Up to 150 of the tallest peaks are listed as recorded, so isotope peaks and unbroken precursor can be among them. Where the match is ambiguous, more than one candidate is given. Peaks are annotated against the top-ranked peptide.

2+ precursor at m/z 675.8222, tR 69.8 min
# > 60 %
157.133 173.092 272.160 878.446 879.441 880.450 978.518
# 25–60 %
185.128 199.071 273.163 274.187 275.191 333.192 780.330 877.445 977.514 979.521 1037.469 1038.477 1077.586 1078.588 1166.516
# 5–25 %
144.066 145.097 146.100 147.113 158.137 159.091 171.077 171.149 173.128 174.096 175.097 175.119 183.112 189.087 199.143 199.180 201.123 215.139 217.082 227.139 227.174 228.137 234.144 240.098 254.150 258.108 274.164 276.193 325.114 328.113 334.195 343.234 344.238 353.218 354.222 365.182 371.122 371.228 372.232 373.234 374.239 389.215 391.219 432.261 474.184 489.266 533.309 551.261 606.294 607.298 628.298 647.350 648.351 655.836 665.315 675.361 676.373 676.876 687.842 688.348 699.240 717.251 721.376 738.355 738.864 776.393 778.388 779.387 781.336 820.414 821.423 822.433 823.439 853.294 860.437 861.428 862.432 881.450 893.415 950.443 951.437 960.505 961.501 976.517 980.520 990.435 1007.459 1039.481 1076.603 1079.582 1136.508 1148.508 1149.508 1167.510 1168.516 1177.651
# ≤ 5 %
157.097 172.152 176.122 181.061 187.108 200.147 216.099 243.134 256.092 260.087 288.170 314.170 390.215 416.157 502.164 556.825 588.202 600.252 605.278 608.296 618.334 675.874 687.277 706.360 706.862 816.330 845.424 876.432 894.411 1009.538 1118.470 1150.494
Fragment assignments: [(157.133, "a2"), (185.128, "b2"), (333.192, "y2"), (1037.469, "y9"), (1038.477, "y9 isotope"), (1166.516, "y10"), (1167.510, "y10 isotope"), (147.113, "y1"), (950.443, "y8"), (159.091, "imm(W)"), (1168.516, "y10 2nd isotope"), (778.388, "y6"), (647.350, "y5"), (432.261, "y3"), (1039.481, "y9 2nd isotope"), (533.309, "y4"), (779.387, "y6 isotope"), (158.137, "a2 isotope"), (334.195, "y2 isotope"), (1148.508, "y10-H2O"), (648.351, "y5 isotope"), (893.415, "y7"), (1149.508, "y10-H2O isotope"), (894.411, "y7 isotope"), (314.170, "b3"), (260.087, "internal SGD")]
Putative IDs:
1) ALESGDMNTVWK - 99%
Modified residues: none
Error: +1.0 ppm
Intensity explained: 23%
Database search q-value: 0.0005
Taxon: Rattus norvegicus
Observed mass: 1349.630 Da

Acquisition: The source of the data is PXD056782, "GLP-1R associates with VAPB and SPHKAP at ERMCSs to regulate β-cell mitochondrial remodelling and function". The sample originates from Rattus norvegicus. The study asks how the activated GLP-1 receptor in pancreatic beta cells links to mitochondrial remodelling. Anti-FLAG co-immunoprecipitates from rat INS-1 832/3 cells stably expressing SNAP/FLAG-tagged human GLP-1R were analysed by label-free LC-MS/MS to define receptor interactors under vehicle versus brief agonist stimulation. Conditions of this sample: material: beta cell line (insulinoma cells); extract: anti-FLAG co-immunoprecipitate, on-bead tryptic digest. Enzymatic digestion was performed using trypsin. Mass spectrometer Q Exactive, fragmentation HCD.